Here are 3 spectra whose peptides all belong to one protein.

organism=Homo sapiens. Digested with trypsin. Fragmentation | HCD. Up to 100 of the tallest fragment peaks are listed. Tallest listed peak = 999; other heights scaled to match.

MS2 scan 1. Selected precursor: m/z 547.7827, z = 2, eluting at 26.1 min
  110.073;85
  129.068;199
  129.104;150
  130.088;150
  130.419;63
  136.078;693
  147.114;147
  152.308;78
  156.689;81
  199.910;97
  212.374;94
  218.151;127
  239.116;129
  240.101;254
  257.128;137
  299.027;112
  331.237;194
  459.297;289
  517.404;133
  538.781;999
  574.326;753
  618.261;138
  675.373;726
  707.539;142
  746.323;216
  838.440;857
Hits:
- QQYTN[Deamidated]QLAK [90%]
- QQYTNQ[Deamidated]LAK [5%]
The fragments leave the site open.
Peak labels for the first candidate:
parent-18(2+)	538.78
y7	838.44
y5	574.33
y6	675.37
Imm-Y	136.08
y4	459.30
b2-17	240.10
b6-18	746.32
y3	331.24
y1-18	129.10
y1-17	130.09
y1	147.11
b5-18	618.26
b2	257.13
b2-18	239.12
y2	218.15

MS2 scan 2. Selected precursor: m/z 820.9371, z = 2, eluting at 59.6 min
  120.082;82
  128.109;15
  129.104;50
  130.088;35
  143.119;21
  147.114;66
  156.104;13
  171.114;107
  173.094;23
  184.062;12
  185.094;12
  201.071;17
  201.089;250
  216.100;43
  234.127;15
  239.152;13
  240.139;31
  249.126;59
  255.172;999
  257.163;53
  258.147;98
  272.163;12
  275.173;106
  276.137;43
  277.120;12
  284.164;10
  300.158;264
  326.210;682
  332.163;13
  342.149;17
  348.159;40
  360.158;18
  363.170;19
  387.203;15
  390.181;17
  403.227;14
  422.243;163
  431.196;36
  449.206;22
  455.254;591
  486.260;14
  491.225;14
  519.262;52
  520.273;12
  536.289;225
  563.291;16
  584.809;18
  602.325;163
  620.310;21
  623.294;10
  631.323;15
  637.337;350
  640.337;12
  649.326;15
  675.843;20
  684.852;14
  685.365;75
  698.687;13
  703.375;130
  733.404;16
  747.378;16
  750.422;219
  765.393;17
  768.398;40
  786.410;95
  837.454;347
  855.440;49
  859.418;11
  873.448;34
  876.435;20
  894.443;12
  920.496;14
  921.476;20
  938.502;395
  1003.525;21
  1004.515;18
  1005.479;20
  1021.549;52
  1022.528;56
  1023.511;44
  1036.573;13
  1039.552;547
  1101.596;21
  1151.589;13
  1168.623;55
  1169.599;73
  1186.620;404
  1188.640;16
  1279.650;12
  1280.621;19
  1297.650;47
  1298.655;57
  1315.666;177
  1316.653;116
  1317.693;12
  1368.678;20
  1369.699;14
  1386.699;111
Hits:
- [Acetyl]-LVAEFTTSLTNFQK [99%]
Peak labels:
b2	255.17
b3	326.21
b4	455.25
y9	1039.55
y10	1186.62
y8	938.50
y5	637.34
y7	837.45
internal VAE	300.16
internal AE	201.09
y4	536.29
y6	750.42
y11	1315.67
y3	422.24
b5	602.33
b6	703.38
y12	1386.70
internal VA	171.11
y2	275.17
y2-17	258.15
b7-18	786.41
Imm-F	120.08
b6-18	685.37
y10-17	1169.60
y1	147.11
internal FT	249.13
y11-18+i	1298.66
y9-17	1022.53
y2-18	257.16
y4-17	519.26
y9-18	1021.55
y1-18	129.10
y11-18	1297.65
internal TN	216.10
internal FQ	276.14
internal AEF	348.16
y1-17	130.09
b8-18	873.45
internal AE-28	173.09
internal AEFT	449.21
internal VA-28	143.12
y5-17	620.31
y8-17	921.48
y12-18	1368.68
internal TNF	363.17
y10-18(2+)	584.81
internal NFQ	390.18
a1	128.11
y11-18(2+)	649.33
internal TNFQ	491.23
y12-18(2+)	684.85
y8-18	920.50
b1	156.10
internal EF	277.12

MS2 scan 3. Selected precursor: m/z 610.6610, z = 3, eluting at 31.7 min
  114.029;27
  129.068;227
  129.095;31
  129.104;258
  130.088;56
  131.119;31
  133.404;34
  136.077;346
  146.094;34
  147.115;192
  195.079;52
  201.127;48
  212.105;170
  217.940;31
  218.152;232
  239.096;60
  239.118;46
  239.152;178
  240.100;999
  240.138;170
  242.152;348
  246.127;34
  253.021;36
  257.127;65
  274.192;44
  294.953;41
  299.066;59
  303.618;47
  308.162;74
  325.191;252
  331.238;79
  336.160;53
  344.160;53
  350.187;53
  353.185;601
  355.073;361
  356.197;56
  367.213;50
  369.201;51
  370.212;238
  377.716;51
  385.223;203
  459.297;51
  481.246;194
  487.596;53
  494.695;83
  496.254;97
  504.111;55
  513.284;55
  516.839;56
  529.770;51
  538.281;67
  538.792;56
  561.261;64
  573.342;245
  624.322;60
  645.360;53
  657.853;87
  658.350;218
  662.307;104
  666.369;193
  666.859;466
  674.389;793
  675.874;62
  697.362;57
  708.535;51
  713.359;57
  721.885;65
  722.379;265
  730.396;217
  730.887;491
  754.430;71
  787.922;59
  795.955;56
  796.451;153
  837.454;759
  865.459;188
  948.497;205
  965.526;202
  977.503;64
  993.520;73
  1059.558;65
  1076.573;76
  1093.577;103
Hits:
- [Gln->pyro-Glu]-QQLQQKQQYTNQLAK [99%]
Peak labels:
b2	240.10
y6	674.39
y7	837.45
b3	353.19
y12-17(2+)	730.89
y11-17(2+)	666.86
internal QL	242.15
Imm-Y	136.08
y1-18	129.10
a3	325.19
y5	573.34
internal QLQ	370.21
y2	218.15
y12-18(2+)	730.40
internal QQK	385.22
a8	965.53
b4	481.25
y11-18(2+)	666.37
y1	147.12
b7	865.46
a2	212.11
y9	1093.58
y3	331.24
b8	993.52
y9-18(2+)	538.28
internal QQ	257.13
internal NQL	356.20
y1-17	130.09
internal QQKQ	513.28
b3-17	336.16
internal TNQ	344.16
b6(2+)	369.20
y4	459.30
y2-17	201.13

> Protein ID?
Syntaxin-7 (STX7, O15400).

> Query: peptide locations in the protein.
QQLQQKQQYTNQLAK (50-64), QQYTNQLAK (56-64), LVAEFTTSLTNFQK (93-106).

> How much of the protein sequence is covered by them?
Out of 261 residues, 29; that is 11%.